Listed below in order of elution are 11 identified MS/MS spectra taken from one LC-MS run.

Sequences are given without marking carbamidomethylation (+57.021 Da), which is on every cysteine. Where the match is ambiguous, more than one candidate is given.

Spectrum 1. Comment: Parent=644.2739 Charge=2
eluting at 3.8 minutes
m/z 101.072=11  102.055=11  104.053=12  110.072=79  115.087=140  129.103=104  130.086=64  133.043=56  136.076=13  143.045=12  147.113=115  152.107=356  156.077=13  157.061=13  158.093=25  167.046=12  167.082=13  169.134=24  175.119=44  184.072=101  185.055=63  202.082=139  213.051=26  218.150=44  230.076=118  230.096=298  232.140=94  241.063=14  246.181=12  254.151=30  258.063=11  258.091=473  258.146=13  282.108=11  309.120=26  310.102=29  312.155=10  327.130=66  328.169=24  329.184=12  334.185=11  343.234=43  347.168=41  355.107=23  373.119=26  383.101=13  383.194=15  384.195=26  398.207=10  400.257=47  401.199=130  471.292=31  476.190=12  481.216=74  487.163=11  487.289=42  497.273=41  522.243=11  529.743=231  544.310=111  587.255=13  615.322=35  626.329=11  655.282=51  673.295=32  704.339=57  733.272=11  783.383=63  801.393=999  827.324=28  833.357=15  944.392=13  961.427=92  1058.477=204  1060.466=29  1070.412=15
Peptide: NDPCPCGSGK(+68.03)K
Match confidence: 0.99
Other candidates: nothing close
Modifications: crotonylation on K10; Explained intensity: 69%
Explained peaks: 129.103 = y1-H2O+ | 130.086 = y1-NH3+ | 133.043 = imm(C(cam)) | 147.113 = y1+ | 202.082 = a2+ | 213.051 = b2-NH3+ | 230.076 = b2+ | 230.096 = internal-PC-CO | 254.151 = internal-GK(+68.03) | 258.091 = internal-PC | 309.120 = b3-H2O+ | 310.102 = b3-NH3+ | 327.130 = b3+ | 343.234 = y2+ | 373.119 = internal-DPC | 398.207 = internal-GSGK(+68.03) | 400.257 = y3+ | 401.199 = y7++ | 481.216 = y8++ | 487.163 = b4+ | 487.289 = y4+ | 529.743 = y9++ | 544.310 = y5+ | 587.255 = y10++ | 704.339 = y6+ | 783.383 = y7-H2O+ | 801.393 = y7+ | 944.392 = y8-NH3+ | 961.427 = y8+ | 1058.477 = y9+

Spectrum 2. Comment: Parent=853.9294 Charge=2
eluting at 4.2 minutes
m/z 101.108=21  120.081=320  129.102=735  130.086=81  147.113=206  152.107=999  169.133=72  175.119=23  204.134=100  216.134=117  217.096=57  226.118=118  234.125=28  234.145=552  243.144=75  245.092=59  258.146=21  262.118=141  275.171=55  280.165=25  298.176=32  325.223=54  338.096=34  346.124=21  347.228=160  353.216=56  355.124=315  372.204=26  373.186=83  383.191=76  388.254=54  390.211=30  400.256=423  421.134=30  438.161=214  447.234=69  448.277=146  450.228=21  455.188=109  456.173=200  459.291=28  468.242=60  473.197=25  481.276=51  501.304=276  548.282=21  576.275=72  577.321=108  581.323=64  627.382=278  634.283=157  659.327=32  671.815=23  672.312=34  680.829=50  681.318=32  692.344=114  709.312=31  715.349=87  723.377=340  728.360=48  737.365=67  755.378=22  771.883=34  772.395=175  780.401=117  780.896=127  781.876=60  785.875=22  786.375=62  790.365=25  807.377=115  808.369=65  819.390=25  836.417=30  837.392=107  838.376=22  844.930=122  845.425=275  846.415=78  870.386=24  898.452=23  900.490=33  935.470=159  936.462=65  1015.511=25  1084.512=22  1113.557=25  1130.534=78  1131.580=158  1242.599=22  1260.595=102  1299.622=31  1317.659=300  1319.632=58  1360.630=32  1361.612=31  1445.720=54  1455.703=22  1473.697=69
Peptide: FNKGEK(+68.03)KDDETLSK
Match confidence: 0.90
Other candidates: nothing close
Modifications: crotonylation on K6; Explained intensity: 55%; Protein: Phosphoglycerate kinase (pgk, P0A799)
Explained peaks: 101.108 = imm(K) | 120.081 = imm(F) | 129.102 = y1-H2O+ | 130.086 = y1-NH3+ | 147.113 = y1+ | 216.134 = y2-H2O+ | 234.125 = a2+ | 234.145 = y2+ | 243.144 = internal-NK | 245.092 = b2-NH3+ | 262.118 = b2+ | 325.223 = internal-K(+68.03)K | 346.124 = internal-DET | 347.228 = y3+ | 372.204 = b3-H2O+ | 373.186 = b3-NH3+ | 383.191 = internal-GEK(+68.03) | 390.211 = b3+ | 447.234 = b4+ | 448.277 = y4+ | 468.242 = y8++ | 548.282 = a5+ | 576.275 = b5+ | 577.321 = y5+ | 659.327 = y11++ | 671.815 = b11-H2O++ | 672.312 = b11-NH3++ | 680.829 = b11++ | 692.344 = y6+ | 723.377 = y12++ | 728.360 = b12-H2O++ | 737.365 = b12++ | 755.378 = b6-NH3+ | 771.883 = b13-H2O++ | 772.395 = b6+ | 780.401 = y13++ | 780.896 = b13++ | 807.377 = y7+ | 844.930 = prec-H2O++ | 845.425 = prec-NH3++ | 900.490 = b7+ | 935.470 = y8+ | 1015.511 = b8+ | 1113.557 = y9-H2O+ | 1130.534 = b9+ | 1131.580 = y9+ | 1242.599 = y10-H2O+ | 1299.622 = y11-H2O+ | 1317.659 = y11+ | 1360.630 = b11+ | 1445.720 = y12+ | 1455.703 = b12-H2O+ | 1473.697 = b12+

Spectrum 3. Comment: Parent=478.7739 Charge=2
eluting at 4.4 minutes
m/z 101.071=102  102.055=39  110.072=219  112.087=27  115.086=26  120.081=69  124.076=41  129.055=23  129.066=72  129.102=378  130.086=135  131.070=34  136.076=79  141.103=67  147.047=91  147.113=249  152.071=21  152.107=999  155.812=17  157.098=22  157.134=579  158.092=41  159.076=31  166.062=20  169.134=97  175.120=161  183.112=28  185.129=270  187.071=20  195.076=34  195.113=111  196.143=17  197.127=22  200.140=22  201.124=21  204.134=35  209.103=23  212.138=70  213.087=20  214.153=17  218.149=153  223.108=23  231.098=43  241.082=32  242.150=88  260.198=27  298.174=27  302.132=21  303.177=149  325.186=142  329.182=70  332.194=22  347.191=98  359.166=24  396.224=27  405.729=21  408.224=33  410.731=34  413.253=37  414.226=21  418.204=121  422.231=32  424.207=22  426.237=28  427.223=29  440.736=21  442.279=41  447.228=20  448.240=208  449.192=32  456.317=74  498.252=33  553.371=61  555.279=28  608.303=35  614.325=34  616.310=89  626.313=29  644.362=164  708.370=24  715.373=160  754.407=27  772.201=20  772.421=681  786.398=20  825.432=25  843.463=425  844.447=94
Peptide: LAGAK(+68.03)TEAK
Match confidence: 0.99
Other candidates: nothing close
Modifications: crotonylation on K5; Explained intensity: 52%; Protein: Cytosol non-specific dipeptidase (pepD, P15288)
Explained peaks: 101.071 = internal-AG-CO | 102.055 = imm(E) | 129.066 = internal-AG | 129.102 = y1-H2O+ | 130.086 = y1-NH3+ | 147.113 = y1+ | 157.134 = a2+ | 185.129 = b2+ | 200.140 = y2-H2O+ | 201.124 = y2-NH3+ | 213.087 = internal-TE-H2O | 214.153 = a3+ | 218.149 = y2+ | 231.098 = internal-TE | 242.150 = b3+ | 298.174 = internal-K(+68.03)T | 325.186 = internal-GAK(+68.03) | 329.182 = y3-H2O+ | 347.191 = y3+ | 396.224 = internal-AGAK(+68.03) | 422.231 = y8++ | 426.237 = internal-GAK(+68.03)T | 448.240 = y4+ | 498.252 = internal-AK(+68.03)TE | 644.362 = y5+ | 754.407 = y7-H2O+ | 772.421 = y7+ | 843.463 = y8+

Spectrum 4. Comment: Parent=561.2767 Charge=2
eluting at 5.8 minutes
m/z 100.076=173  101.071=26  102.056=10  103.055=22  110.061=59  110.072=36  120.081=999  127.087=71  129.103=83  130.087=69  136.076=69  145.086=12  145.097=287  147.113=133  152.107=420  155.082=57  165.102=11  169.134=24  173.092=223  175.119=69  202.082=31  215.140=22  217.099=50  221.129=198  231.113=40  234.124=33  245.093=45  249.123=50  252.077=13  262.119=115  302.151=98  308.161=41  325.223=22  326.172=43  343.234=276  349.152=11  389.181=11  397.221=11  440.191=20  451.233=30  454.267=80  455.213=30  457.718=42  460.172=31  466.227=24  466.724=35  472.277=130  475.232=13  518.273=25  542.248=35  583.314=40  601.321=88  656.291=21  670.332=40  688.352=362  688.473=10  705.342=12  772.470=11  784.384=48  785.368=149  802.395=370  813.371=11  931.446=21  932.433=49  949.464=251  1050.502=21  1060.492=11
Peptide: ATFNSEEK(+68.03)K
Match confidence: 0.99
Other candidates: nothing close
Modifications: crotonylation on K8; Explained intensity: 77%; Protein: 2-oxoglutarate dehydrogenase E1 component (sucA, P0AFG5)
Explained peaks: 102.056 = imm(E) | 120.081 = imm(F) | 129.103 = y1-H2O+ | 130.087 = y1-NH3+ | 145.097 = a2+ | 147.113 = y1+ | 155.082 = b2-H2O+ | 173.092 = b2+ | 202.082 = internal-NS | 221.129 = internal-TF-CO | 231.113 = internal-TF-H2O | 234.124 = internal-FN-CO | 249.123 = internal-TF | 262.119 = internal-FN | 302.151 = b3-H2O+ | 308.161 = internal-EK(+68.03)-H2O | 325.223 = y2-H2O+ | 326.172 = internal-EK(+68.03) | 343.234 = y2+ | 349.152 = internal-FNS | 454.267 = y3-H2O+ | 455.213 = internal-EEK(+68.03) | 460.172 = internal-NSEE | 466.227 = y7-H2O++ | 466.724 = y7-NH3++ | 472.277 = y3+ | 475.232 = y7++ | 542.248 = internal-SEEK(+68.03) | 583.314 = y4-H2O+ | 601.321 = y4+ | 688.352 = y5+ | 784.384 = y6-H2O+ | 785.368 = y6-NH3+ | 802.395 = y6+ | 931.446 = y7-H2O+ | 932.433 = y7-NH3+ | 949.464 = y7+ | 1050.502 = y8+

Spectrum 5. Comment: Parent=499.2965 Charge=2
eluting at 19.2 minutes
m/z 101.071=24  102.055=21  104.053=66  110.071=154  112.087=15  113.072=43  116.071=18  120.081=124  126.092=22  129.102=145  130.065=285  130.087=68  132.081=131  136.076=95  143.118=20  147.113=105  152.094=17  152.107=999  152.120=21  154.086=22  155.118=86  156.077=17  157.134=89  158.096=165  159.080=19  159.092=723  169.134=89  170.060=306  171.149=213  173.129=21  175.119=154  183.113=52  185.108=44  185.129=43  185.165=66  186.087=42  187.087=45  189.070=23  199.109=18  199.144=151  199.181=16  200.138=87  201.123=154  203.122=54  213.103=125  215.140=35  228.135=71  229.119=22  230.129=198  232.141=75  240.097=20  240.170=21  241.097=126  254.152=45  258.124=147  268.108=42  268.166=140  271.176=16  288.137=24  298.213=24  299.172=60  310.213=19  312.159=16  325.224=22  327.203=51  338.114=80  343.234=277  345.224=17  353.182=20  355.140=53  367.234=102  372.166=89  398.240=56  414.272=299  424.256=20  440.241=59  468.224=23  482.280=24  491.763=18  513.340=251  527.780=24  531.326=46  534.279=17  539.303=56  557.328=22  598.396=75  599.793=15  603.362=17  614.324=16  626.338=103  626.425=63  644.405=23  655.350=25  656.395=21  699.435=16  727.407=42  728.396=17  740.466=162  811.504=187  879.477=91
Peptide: WANIVAK(+68.03)K
Match confidence: 0.99
Other candidates: nothing close
Modifications: crotonylation on K7; Explained intensity: 35%; Protein: Probable transcriptional regulatory protein YeeN (yeeN, Q8X8V5)
Explained peaks: 129.102 = y1-H2O+ | 130.087 = y1-NH3+ | 147.113 = y1+ | 159.092 = imm(W) | 230.129 = a2+ | 258.124 = b2+ | 299.172 = internal-ANI | 325.224 = y2-H2O+ | 327.203 = internal-NIV | 343.234 = y2+ | 355.140 = b3-NH3+ | 367.234 = internal-VAK(+68.03) | 372.166 = b3+ | 398.240 = internal-ANIV | 414.272 = y3+ | 468.224 = b4-NH3+ | 513.340 = y4+ | 626.425 = y5+ | 655.350 = b6+ | 740.466 = y6+ | 811.504 = y7+

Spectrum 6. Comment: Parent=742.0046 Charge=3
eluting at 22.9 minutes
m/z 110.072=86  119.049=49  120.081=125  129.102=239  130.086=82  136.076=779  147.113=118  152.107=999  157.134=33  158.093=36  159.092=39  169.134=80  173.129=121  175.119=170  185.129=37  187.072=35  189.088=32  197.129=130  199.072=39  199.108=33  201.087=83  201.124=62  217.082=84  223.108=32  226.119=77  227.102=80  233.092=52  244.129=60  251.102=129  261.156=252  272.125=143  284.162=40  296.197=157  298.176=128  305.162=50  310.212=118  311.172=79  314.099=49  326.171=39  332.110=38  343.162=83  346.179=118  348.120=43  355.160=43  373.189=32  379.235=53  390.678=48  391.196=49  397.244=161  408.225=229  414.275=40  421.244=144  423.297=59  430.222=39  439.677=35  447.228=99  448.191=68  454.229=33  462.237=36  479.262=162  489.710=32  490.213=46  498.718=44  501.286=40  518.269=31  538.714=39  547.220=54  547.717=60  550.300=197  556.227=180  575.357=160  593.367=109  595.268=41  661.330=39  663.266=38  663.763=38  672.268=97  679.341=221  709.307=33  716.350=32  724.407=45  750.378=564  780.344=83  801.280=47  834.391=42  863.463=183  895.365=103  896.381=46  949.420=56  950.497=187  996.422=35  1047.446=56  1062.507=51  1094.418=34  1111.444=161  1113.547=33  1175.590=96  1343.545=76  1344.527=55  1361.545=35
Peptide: NK(+68.03)HM(+15.99)NADTDYSIAEAAFNK
Match confidence: 0.99
Other candidates: nothing close
Modifications: crotonylation on K2 and oxidation on M4; Explained intensity: 61%; Protein: Maltose/maltodextrin-binding periplasmic protein (malE, P0AEY0)
Explained peaks: 110.072 = imm(H) | 120.081 = imm(F) | 129.102 = y1-H2O+ | 130.086 = y1-NH3+ | 136.076 = imm(Y) | 147.113 = y1+ | 157.134 = internal-IA-CO | 173.129 = internal-SI-CO | 185.129 = internal-IA | 187.072 = internal-AD | 189.088 = internal-DT-CO | 199.072 = internal-DT-H2O | 201.087 = internal-AE | 201.124 = internal-SI | 217.082 = internal-DT | 223.108 = internal-YS-CO | 233.092 = internal-YS-H2O | 244.129 = y2-NH3+ | 251.102 = internal-YS | 261.156 = y2+ | 272.125 = internal-AEA | 311.172 = b2+ | 314.099 = internal-DTD-H2O | 332.110 = internal-DTD | 343.162 = internal-AEAA | 355.160 = b5++ | 390.678 = b6++ | 391.196 = y3-NH3+ | 408.225 = y3+ | 430.222 = b3-H2O+ | 439.677 = b7-NH3++ | 448.191 = b7++ | 462.237 = y4-NH3+ | 479.262 = y4+ | 489.710 = b8-H2O++ | 498.718 = b8++ | 547.220 = b9-H2O++ | 547.717 = b9-NH3++ | 550.300 = y5+ | 556.227 = b9++ | 595.268 = b4+ | 661.330 = y6-H2O+ | 672.268 = b11-H2O++ | 679.341 = y6+ | 709.307 = b5+ | 716.350 = b6-CH4SO+ | 750.378 = y7+ | 780.344 = b6+ | 863.463 = y8+ | 895.365 = b7+ | 950.497 = y9+ | 996.422 = b8+ | 1047.446 = b9-CH4SO+ | 1094.418 = b9-NH3+ | 1111.444 = b9+ | 1343.545 = b11-H2O+ | 1344.527 = b11-NH3+ | 1361.545 = b11+

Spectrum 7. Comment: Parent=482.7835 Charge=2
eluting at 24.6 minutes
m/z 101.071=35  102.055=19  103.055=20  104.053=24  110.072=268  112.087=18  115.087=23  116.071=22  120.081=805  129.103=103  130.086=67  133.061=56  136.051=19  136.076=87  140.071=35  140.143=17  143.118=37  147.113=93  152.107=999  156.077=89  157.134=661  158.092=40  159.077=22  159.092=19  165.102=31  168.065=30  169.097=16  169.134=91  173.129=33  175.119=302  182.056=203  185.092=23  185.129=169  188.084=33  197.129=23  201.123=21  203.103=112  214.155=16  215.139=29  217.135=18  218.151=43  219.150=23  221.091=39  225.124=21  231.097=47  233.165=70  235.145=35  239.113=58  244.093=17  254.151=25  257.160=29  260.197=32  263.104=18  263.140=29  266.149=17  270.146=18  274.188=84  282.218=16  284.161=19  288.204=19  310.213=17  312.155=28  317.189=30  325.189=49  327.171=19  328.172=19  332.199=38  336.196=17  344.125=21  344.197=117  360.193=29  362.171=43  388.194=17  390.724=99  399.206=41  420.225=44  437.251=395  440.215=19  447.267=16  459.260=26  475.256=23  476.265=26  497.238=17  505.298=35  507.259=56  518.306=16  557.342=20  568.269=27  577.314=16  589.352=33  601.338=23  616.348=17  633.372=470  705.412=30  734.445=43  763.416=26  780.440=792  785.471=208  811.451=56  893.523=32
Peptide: ALFK(+68.03)YVR
Match confidence: 0.99
Other candidates: nothing close
Modifications: crotonylation on K4; Explained intensity: 53%; Protein: Inducible lysine decarboxylase (cadA, P0A9H4)
Explained peaks: 112.087 = imm(R-NH3) | 120.081 = imm(F) | 136.076 = imm(Y) | 157.134 = a2+ | 158.092 = y1-NH3+ | 175.119 = y1+ | 185.129 = b2+ | 235.145 = internal-YV-CO | 257.160 = y2-NH3+ | 263.140 = internal-YV | 274.188 = y2+ | 317.189 = y4++ | 332.199 = b3+ | 344.197 = internal-FK(+68.03) | 360.193 = internal-K(+68.03)Y | 390.724 = y5++ | 420.225 = y3-NH3+ | 437.251 = y3+ | 447.267 = y6++ | 459.260 = internal-K(+68.03)YV | 507.259 = internal-FK(+68.03)Y | 616.348 = y4-NH3+ | 633.372 = y4+ | 763.416 = y5-NH3+ | 780.440 = y5+ | 893.523 = y6+

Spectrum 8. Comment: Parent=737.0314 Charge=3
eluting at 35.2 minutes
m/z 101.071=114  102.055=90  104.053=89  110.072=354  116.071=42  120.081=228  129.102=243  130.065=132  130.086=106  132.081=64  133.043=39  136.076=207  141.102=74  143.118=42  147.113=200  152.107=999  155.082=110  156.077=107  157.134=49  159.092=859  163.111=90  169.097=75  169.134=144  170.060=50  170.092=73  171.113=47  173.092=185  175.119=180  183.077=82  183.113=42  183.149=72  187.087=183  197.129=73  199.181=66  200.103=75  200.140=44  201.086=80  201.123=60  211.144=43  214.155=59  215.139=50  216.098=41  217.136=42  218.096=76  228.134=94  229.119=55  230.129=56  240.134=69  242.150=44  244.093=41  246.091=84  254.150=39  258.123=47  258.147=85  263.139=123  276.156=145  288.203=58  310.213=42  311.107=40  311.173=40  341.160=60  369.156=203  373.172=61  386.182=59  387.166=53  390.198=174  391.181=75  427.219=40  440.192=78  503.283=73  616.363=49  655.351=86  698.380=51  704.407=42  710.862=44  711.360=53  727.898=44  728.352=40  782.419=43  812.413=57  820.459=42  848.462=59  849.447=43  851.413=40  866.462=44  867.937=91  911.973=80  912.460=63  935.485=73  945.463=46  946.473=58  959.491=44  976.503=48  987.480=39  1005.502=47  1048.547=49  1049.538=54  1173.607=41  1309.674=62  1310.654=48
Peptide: EAWAQWQHK(+68.03)QTMLINEK
Match confidence: 0.99
Other candidates: nothing close
Modifications: crotonylation on K9; Explained intensity: 44%; Protein: Probable Fe(2+)-trafficking protein (yggX, P0A8P4)
Explained peaks: 101.071 = imm(Q) | 102.055 = a1+ | 104.053 = imm(M) | 110.072 = imm(H) | 129.102 = y1-H2O+ | 130.086 = y1-NH3+ | 147.113 = y1+ | 159.092 = imm(W) | 173.092 = a2+ | 183.077 = b2-H2O+ | 187.087 = y3-NH3++ | 201.086 = b2+ | 258.147 = y2-H2O+ | 276.156 = y2+ | 369.156 = b3-H2O+ | 373.172 = y3-NH3+ | 386.182 = internal-WAQ | 387.166 = b3+ | 390.198 = y3+ | 440.192 = b4-H2O+ | 503.283 = y4+ | 616.363 = y5+ | 655.351 = y10++ | 710.862 = y11-NH3++ | 711.360 = y11-NH3++ isotope | 812.413 = y12++ | 848.462 = y7+ | 867.937 = y13-NH3++ | 911.973 = y14++ | 959.491 = y8-NH3+ | 976.503 = y8+ | 1309.674 = y10+

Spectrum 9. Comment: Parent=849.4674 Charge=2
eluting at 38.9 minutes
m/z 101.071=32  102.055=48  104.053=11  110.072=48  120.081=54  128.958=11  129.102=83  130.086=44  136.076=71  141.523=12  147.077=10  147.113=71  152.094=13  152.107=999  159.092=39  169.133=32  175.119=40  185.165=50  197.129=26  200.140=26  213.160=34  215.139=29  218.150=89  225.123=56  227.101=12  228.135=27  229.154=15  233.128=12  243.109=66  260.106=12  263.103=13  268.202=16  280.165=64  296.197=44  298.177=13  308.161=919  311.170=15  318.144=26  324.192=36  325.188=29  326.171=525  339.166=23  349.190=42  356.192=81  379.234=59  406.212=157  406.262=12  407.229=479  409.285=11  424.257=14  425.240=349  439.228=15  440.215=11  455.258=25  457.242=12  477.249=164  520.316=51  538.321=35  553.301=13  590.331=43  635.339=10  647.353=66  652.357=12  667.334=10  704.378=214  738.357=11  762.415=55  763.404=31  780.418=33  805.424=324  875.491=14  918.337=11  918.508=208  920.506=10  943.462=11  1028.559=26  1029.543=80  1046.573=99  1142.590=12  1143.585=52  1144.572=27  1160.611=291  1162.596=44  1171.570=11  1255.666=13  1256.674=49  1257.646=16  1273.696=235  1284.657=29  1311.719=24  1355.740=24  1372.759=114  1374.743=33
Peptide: EK(+68.03)VINQLTGGLAGMAK
Match confidence: 0.99
Other candidates: nothing close
Modifications: crotonylation on K2; Explained intensity: 73%; Protein: Dihydrolipoyl dehydrogenase (lpdA, P0A9P2)
Explained peaks: 101.071 = imm(Q) | 102.055 = a1+ | 104.053 = imm(M) | 129.102 = y1-H2O+ | 130.086 = y1-NH3+ | 147.113 = y1+ | 185.165 = internal-VI-CO | 197.129 = internal-LT-H2O | 200.140 = y2-H2O+ | 213.160 = internal-VI | 215.139 = internal-LT | 218.150 = y2+ | 228.135 = internal-IN | 243.109 = internal-NQ | 260.106 = internal-AGM | 268.202 = internal-K(+68.03)V-CO | 296.197 = internal-K(+68.03)V | 298.177 = a2+ | 308.161 = b2-H2O+ | 326.171 = b2+ | 349.190 = y3+ | 356.192 = internal-INQ | 406.212 = y4+ | 407.229 = b3-H2O+ | 425.240 = b3+ | 457.242 = internal-NQLT | 477.249 = y5+ | 520.316 = b4-H2O+ | 538.321 = b4+ | 590.331 = y6+ | 635.339 = b5-NH3+ | 647.353 = y7+ | 704.378 = y8+ | 762.415 = b6-H2O+ | 763.404 = b6-NH3+ | 780.418 = b6+ | 805.424 = y9+ | 875.491 = b7-H2O+ | 918.508 = y10+ | 1028.559 = y11-H2O+ | 1029.543 = y11-NH3+ | 1046.573 = y11+ | 1142.590 = y12-H2O+ | 1143.585 = y12-NH3+ | 1160.611 = y12+ | 1256.674 = y13-NH3+ | 1273.696 = y13+ | 1355.740 = y14-NH3+ | 1372.759 = y14+

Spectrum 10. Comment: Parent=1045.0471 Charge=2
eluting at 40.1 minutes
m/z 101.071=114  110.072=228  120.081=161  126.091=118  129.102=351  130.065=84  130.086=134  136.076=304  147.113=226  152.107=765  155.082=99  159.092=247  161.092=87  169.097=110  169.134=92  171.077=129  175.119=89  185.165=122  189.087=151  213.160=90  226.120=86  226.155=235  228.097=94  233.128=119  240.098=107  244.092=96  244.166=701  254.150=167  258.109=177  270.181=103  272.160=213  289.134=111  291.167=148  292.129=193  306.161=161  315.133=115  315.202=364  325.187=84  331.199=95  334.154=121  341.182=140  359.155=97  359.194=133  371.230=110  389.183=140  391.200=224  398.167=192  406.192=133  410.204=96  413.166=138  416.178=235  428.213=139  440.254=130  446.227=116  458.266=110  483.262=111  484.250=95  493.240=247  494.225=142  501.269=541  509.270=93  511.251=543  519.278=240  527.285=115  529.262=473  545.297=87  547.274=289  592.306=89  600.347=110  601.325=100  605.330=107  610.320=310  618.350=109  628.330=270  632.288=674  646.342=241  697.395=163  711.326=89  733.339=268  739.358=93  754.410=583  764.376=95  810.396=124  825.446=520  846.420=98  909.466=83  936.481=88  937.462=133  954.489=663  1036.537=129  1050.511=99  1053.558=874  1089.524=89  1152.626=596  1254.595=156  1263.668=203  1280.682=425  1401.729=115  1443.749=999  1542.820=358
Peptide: TSSTGLVYQVVEAGK(+68.03)GEAPK
Match confidence: 0.99
Other candidates: nothing close
Modifications: crotonylation on K15; Explained intensity: 61%; Protein: FKBP-type peptidyl-prolyl cis-trans isomerase FkpA (fkpA, P65765)
Explained peaks: 101.071 = imm(Q) | 129.102 = y1-H2O+ | 130.086 = y1-NH3+ | 136.076 = imm(Y) | 147.113 = y1+ | 161.092 = a2+ | 169.097 = internal-AP | 171.077 = b2-H2O+ | 185.165 = internal-LV-CO | 189.087 = b2+ | 213.160 = internal-LV | 226.155 = y2-H2O+ | 244.166 = y2+ | 254.150 = internal-GK(+68.03) | 258.109 = b3-H2O+ | 270.181 = internal-GLV | 272.160 = internal-TGL | 292.129 = internal-YQ | 315.202 = y3+ | 325.187 = internal-AGK(+68.03) | 359.155 = b4-H2O+ | 359.194 = internal-STGL | 371.230 = internal-TGLV | 391.200 = internal-VYQ | 416.178 = b5-H2O+ | 483.262 = y5-H2O+ | 501.269 = y5+ | 519.278 = a6+ | 527.285 = y10++ | 529.262 = b6-H2O+ | 547.274 = b6+ | 618.350 = a7+ | 628.330 = b7-H2O+ | 646.342 = b7+ | 697.395 = y6+ | 754.410 = y7+ | 825.446 = y8+ | 909.466 = a9+ | 936.481 = y9-H2O+ | 937.462 = b9+ | 954.489 = y9+ | 1036.537 = b10+ | 1053.558 = y10+ | 1152.626 = y11+ | 1263.668 = y12-NH3+ | 1280.682 = y12+ | 1443.749 = y13+ | 1542.820 = y14+

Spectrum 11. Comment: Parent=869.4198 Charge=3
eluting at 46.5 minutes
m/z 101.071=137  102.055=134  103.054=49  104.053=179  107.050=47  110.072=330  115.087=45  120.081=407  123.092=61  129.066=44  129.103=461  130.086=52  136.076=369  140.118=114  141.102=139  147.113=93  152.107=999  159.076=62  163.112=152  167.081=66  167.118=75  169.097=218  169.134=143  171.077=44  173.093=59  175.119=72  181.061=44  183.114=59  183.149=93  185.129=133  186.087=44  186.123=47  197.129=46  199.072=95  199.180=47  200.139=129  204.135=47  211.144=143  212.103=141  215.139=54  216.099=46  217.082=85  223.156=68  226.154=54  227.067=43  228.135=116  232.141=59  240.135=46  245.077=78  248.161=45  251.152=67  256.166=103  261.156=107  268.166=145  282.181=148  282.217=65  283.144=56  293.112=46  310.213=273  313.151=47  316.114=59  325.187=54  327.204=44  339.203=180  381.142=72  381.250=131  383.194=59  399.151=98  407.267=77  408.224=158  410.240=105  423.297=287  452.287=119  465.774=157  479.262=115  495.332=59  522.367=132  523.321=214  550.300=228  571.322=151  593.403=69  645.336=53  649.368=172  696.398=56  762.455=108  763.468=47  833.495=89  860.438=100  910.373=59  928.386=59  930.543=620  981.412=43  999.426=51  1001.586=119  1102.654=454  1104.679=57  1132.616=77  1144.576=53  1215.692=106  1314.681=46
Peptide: EDATEDAK(+68.03)ATGTSEMAPALVAAFGGK
Match confidence: 0.90
Other candidates: nothing close
Modifications: crotonylation on K8; Explained intensity: 40%; Protein: PTS system glucose-specific EIICB component (ptsG, P69788)
Explained peaks: 102.055 = a1+ | 104.053 = imm(M) | 120.081 = imm(F) | 129.103 = y1-H2O+ | 130.086 = y1-NH3+ | 147.113 = y1+ | 186.123 = y2-H2O+ | 204.135 = y2+ | 217.082 = a2+ | 227.067 = b2-H2O+ | 240.135 = y5++ | 245.077 = b2+ | 261.156 = y3+ | 282.181 = internal-PAL | 316.114 = b3+ | 325.187 = y7++ | 339.203 = internal-AK(+68.03)A | 381.250 = internal-PALV | 383.194 = internal-DAK(+68.03) | 399.151 = b4-H2O+ | 408.224 = y4+ | 452.287 = internal-PALVA | 465.774 = y10++ | 479.262 = y5+ | 523.321 = internal-PALVAA | 550.300 = y6+ | 649.368 = y7+ | 762.455 = y8+ | 833.495 = y9+ | 910.373 = b8-H2O+ | 928.386 = b8+ | 930.543 = y10+ | 981.412 = b9-H2O+ | 999.426 = b9+ | 1001.586 = y11+ | 1132.616 = y12+

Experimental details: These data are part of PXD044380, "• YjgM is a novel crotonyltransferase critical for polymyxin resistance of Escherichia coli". Source organism: Escherichia coli. Protein cleavage by trypsin. Acquisition: HCD on Q Exactive.